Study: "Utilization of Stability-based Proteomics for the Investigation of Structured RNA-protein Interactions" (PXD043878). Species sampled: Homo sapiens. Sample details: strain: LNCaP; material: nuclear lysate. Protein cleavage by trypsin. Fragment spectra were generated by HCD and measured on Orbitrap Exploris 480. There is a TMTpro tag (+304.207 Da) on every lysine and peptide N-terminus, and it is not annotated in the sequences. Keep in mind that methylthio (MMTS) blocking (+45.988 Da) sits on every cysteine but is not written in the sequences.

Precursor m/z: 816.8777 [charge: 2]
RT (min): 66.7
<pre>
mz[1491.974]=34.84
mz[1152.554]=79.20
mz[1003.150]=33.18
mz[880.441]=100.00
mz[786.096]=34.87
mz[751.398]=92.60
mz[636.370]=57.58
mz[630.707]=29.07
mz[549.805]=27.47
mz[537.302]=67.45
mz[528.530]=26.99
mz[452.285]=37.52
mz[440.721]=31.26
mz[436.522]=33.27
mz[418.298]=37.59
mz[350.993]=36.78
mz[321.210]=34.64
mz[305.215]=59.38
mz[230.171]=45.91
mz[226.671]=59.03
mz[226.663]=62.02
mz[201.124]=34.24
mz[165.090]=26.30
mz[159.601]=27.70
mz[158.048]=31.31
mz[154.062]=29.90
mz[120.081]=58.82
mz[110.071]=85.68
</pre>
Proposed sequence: MTVDESGQLISC
Assignment confidence: 0.75
Alternatives: none
Measured neutral mass: 1631.741 Da
Matched peaks:
| m/z | ion |
|---|---|
| 305.22 | whole tag |
| 537.30 | b2 |
| 636.37 | b3 |
| 751.40 | b4 |
| 880.44 | b5 |
| 1152.55 | b8 |